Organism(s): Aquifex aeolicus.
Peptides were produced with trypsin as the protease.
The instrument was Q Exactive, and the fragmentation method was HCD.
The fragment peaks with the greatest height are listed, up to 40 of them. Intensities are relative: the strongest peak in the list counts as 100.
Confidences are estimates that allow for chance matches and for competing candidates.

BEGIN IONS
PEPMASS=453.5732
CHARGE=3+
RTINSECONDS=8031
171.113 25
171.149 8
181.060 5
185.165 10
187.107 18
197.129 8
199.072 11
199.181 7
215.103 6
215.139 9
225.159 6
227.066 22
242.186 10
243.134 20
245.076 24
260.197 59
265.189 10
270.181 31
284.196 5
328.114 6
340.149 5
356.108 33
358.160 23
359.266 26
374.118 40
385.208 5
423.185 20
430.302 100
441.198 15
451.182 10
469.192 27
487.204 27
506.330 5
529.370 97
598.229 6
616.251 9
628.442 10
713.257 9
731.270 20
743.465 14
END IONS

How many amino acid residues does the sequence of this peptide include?
The peptide is 12 residues long.

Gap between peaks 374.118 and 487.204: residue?
Subtraction gives 113.086, which matches the residue mass of leucine or isoleucine (L/I) (113.084).

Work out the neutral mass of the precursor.
1357.698 Da, found by subtracting 1.00728 from the m/z and multiplying the difference by 3.

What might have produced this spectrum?
EDELEDVVAVLK
Probability: 99%

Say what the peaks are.
260.197 is y2, 359.266 is y3, 430.302 is y4, 529.370 is y5, 265.189 is y5^2, 628.442 is y6, 743.465 is y7, 245.076 is b2, 374.118 is b3, 487.204 is b4, 616.251 is b5, 731.270 is b6, 242.186 is y2-18, 227.066 is b2-18, 356.108 is b3-18, 469.192 is b4-18, 598.229 is b5-18, 713.257 is b6-18, 171.113 is int. VA, 187.107 is int. DV-28, 215.103 is int. DV, 215.139 is int. EL-28, 243.134 is int. EL, 270.181 is int. VVA, 284.196 is int. AVL, 340.149 is int. DEL-18, 358.160 is int. DEL, 385.208 is int. DVVA

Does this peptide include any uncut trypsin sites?
There are none.

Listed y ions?
y2, y3, y4, y5, y6 and y7.